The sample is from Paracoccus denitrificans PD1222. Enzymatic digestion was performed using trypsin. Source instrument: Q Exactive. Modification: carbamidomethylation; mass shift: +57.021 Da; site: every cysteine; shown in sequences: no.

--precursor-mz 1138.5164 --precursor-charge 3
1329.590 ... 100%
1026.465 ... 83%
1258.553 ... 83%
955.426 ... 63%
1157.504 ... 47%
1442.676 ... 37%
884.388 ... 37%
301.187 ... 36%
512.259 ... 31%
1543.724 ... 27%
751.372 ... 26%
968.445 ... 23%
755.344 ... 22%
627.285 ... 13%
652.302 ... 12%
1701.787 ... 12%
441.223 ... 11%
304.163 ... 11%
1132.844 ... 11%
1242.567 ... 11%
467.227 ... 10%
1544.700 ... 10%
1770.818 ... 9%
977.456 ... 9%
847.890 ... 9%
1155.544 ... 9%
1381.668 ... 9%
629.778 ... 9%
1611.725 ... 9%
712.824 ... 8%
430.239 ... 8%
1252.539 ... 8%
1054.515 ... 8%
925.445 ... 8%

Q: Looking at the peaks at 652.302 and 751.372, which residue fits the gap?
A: They sit 99.070 apart, and that matches valine (V) (residue mass 99.068).

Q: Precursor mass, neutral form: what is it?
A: The expression (m/z − 1.00728) × 3 evaluates to 3412.527 Da.

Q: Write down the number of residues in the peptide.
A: It has 32 residues.

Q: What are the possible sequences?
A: EVTHGQVSSFTSYSTTGTTIATMAAEQDAHER
Chance of being right: 90%

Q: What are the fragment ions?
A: y2+ at 304.163, y3+ at 441.223, y4+ at 512.259, y5+ at 627.285, y6+ at 755.344, y7+ at 884.388, y8+ at 955.426, y9+ at 1026.465, y10+ at 1157.504, y11+ at 1258.553, y11++ at 629.778, y12+ at 1329.590, y13+ at 1442.676, y14+ at 1543.724, y16+ at 1701.787, b4+ at 467.227, b6+ at 652.302, b7+ at 751.372, b9+ at 925.445, b15+ at 1611.725, b11-H2O+ at 1155.544, b12-H2O+ at 1242.567, b16-H2O++ at 847.890, b19-H2O++ at 977.456, p-NH3+++ at 1132.844

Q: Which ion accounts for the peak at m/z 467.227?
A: You are looking at b4+ at m/z 467.227, which corresponds to the first 4 residues (EVTH), charge 1+.